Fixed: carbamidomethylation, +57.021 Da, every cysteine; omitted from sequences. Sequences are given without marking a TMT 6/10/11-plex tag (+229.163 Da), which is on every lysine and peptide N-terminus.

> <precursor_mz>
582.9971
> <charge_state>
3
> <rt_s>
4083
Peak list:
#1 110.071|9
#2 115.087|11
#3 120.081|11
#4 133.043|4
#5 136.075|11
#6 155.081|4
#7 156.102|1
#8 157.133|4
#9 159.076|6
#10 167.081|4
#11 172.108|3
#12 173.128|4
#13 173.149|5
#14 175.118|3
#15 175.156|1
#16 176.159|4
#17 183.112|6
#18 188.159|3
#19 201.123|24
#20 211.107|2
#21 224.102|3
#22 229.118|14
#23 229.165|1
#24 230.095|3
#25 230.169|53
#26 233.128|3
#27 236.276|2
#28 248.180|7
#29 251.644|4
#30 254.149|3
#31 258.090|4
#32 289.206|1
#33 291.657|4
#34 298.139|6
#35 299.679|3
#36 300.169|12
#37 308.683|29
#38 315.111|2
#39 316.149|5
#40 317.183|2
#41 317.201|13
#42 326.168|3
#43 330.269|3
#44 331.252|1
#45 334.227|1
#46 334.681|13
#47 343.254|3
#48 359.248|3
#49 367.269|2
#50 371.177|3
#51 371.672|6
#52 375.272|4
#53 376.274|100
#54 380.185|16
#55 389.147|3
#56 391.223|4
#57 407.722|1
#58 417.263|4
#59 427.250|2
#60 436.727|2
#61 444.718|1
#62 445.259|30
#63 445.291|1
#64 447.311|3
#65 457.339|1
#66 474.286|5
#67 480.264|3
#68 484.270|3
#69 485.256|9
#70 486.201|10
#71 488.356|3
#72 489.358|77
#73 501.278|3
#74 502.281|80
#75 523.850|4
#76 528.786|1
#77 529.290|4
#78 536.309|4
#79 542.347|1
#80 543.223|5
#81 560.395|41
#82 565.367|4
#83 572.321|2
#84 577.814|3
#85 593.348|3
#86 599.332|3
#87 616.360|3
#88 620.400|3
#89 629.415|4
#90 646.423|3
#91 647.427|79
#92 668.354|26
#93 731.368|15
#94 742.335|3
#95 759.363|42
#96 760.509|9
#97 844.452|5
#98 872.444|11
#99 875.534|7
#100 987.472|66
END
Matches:
1. SQGPCLDISALK | 0.99
Modified residues: only the fixed ones
Error: -3.2 ppm
Share of listed intensity explained: 73%
Cleavages seen: 11 of 11
Protein: Formin-like protein 1 (Fmnl1, Q9JL26)
Location: 680-691
Precursor neutral mass: 1745.969 Da
Annotation:
133.043 → imm(C(cam))
155.081 → int GP
159.076 → int SA
173.128 → int IS-CO
183.112 → int IS-H2O
201.123 → int IS
229.118 → int LD
230.095 → int PC-CO
230.169 → intact tag
258.090 → int PC
289.206 → a1
298.139 → int DIS-H2O
315.111 → int GPC
316.149 → int DIS
317.201 → b1
359.248 → y1-NH3
376.274 → y1
389.147 → int CLD
417.263 → a2
427.250 → b2-H2O
445.259 → b2
474.286 → a3
484.270 → b3-H2O
485.256 → b3-NH3
486.201 → int PCLD
489.358 → y2
502.281 → b3
560.395 → y3
599.332 → b4
629.415 → y4-H2O
647.427 → y4
731.368 → a5
742.335 → b5-NH3
759.363 → b5
760.509 → y5
844.452 → a6
872.444 → b6
875.534 → y6
987.472 → b7

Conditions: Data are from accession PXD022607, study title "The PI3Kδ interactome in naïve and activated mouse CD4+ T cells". Organism of origin: Mus musculus. Experimental condition: material: CD4+ T cell blasts; extract: streptavidin affinity purification; mixed: p110δ-AviTag vs control pull-down, unstimulated vs TCR-stimulated. The digest was prepared with trypsin. Run on Q Exactive Plus, fragmented with HCD.